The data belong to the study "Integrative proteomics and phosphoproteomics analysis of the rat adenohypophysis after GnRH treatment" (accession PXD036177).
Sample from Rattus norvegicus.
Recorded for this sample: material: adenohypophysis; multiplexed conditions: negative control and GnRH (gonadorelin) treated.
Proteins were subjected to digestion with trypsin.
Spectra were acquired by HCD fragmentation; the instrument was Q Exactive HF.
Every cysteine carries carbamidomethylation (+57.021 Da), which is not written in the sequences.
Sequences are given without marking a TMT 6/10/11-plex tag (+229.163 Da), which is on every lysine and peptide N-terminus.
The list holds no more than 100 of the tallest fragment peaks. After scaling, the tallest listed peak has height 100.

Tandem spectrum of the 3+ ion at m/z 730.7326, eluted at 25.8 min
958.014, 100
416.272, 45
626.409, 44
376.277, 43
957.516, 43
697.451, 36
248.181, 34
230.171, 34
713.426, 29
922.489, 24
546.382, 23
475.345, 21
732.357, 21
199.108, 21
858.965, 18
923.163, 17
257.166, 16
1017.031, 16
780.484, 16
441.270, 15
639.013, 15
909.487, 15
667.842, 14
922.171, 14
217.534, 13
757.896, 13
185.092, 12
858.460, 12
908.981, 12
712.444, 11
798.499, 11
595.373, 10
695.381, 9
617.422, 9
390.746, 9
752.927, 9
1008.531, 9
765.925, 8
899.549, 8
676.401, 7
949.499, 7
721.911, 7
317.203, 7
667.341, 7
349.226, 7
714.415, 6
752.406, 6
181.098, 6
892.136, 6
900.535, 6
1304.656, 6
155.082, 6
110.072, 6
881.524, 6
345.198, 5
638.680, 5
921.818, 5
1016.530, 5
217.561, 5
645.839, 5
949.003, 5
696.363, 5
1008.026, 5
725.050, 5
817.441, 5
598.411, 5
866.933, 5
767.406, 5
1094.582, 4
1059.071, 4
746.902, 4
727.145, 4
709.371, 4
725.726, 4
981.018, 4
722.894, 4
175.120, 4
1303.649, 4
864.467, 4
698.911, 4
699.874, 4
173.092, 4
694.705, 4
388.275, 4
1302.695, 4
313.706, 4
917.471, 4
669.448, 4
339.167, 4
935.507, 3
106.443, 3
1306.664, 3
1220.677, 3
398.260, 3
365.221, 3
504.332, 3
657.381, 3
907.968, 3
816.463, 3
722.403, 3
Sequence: none found